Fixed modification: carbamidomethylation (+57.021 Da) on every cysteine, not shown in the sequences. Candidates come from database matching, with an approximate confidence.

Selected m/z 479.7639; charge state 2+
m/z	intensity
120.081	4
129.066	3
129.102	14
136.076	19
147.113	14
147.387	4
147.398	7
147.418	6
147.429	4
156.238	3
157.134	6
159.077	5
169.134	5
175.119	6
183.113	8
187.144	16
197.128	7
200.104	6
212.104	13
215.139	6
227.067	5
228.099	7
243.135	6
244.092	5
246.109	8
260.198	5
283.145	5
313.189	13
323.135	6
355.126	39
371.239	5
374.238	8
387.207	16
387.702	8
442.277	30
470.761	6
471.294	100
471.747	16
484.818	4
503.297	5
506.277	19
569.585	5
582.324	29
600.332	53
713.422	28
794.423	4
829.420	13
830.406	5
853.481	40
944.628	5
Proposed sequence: SGTLEPNLK
Estimated probability: 0.99
Other candidates: none
Modified residues: none
Formula: C41H71N11O15
Share of listed intensity explained: 56%
Bond coverage: 6 of 8
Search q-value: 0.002
Taxon: Trichoplusia ni
Precursor neutral mass: 957.513 Da
Order not fixed by the main ion series: S1-T3
Annotation:
| m/z | ion |
|---|---|
| 147.113 | y1 +K |
| 260.198 | y2 +L |
| 374.238 | y3 +N |
| 471.294 | y4 +P |
| 600.332 | y5 +E |
| 713.422 | y6 +L |
| 246.109 | b3 +SGT |
| 129.102 | y1-H2O |
| 582.324 | y5-H2O |
| 853.481 | y8-H2O |
| 228.099 | b3-H2O |
| 470.761 | prec-H2O²⁺ |
| 159.077 | internal GT |
| 187.144 | internal TL-CO |
| 197.128 | internal TL-H2O |
| 212.104 | internal PN |
| 215.139 | internal TL |
| 243.135 | internal LE |

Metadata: Species listed for the study: Spodoptera frugiperda and Trichoplusia ni. Experimental condition: strain: High Five; material: cells; extract: tryptic peptides, high pH reversed-phase prefractionated; method: MaxQuant Andromeda peak list, HCD FTMS. Protease for the digest: trypsin. The software merged each recognised isotope cluster into one peak at charge 1.